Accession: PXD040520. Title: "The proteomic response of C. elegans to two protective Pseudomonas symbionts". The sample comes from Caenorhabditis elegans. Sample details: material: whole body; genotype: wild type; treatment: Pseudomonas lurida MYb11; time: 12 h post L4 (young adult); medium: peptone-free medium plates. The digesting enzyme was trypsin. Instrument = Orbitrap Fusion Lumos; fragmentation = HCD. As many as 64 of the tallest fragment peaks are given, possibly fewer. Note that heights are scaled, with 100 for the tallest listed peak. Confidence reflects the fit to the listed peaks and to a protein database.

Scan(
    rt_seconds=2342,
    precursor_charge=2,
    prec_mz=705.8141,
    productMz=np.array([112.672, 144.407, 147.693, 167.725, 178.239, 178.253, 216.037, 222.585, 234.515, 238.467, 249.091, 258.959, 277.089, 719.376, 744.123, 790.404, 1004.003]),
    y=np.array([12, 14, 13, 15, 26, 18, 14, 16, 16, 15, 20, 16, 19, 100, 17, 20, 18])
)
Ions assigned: 249.091 a2, 277.089 b2, 719.376 y6, 790.404 y7
Possible identities:
1. M[+15.9949]ETNEAPPTYNK (fairly confident)
Calculated mass: 1409.6133 Da
Precursor error: +0.2 ppm
Backbone bonds with an ion: 3 of 11
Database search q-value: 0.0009
From protein: V-type proton ATPase 116 kDa subunit a 1 (unc-32, P30628)
Taxon: Caenorhabditis elegans
Precursor neutral mass: 1409.614 Da
Order not shown by the fragments: M1-E2, T3-E5, P7-K12